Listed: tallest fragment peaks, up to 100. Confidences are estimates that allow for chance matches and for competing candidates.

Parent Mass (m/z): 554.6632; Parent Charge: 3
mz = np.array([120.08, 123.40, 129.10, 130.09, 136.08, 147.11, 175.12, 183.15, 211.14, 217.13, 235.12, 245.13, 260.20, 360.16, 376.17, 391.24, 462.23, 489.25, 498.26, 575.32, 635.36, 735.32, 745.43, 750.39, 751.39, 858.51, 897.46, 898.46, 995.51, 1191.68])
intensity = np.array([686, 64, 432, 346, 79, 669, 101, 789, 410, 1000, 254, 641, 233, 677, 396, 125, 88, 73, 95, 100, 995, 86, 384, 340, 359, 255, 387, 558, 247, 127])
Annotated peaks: {"120.08": "Imm-F", "175.12": "y1", "183.15": "a2", "211.14": "b2", "462.23": "y4", "575.32": "y5", "745.43": "y7", "858.51": "y8", "1191.68": "y11"}
Proposed sequence: LPFLPHVIGLITGER
Conf.: firm
PTMs: none | Molecular formula: C79H128N20O19 | Calculated monoisotopic mass: 1660.9665 Da | Matched intensity: 27% | Cleavages seen: 7 of 14 | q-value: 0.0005 | Neutral mass: 1660.968 Da | Order not shown by the fragments: L1-P2, F3-L4, P5-V7, G9-L10, T12-E14

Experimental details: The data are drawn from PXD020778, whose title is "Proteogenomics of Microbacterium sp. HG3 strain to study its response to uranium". Material from Microbacterium sp. was analysed. Peptides were generated by digestion with trypsin. MS instrument: Q Exactive HF.